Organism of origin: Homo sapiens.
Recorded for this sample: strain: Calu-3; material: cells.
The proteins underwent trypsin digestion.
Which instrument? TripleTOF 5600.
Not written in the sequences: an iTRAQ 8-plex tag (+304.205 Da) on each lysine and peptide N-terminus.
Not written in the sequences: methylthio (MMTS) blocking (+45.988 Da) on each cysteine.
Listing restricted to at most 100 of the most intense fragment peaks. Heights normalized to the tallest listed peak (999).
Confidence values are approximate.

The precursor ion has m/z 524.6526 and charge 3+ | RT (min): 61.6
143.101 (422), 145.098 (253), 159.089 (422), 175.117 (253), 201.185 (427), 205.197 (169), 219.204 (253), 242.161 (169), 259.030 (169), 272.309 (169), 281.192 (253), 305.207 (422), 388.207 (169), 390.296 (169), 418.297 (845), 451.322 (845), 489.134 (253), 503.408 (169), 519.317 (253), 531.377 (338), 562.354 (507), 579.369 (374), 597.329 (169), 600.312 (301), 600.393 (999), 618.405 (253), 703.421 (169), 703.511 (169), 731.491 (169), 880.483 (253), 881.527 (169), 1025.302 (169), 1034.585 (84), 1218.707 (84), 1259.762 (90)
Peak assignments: 451.322: y1, 579.369: y2, 418.297: b1, 531.377: b2, 618.405: b3, 731.491: b4, 880.483: b5, 562.354: y2-NH3, 600.393: b3-H2O, 390.296: a1
Peptide candidates:
1. LLSLCLQK, very high, 99%
Modified residues: only the fixed ones | From protein: STE20/SPS1-related proline-alanine-rich protein kinase (STK39, Q9UEW8) | Residues: 313-320 | Residues whose order the peaks leave open: none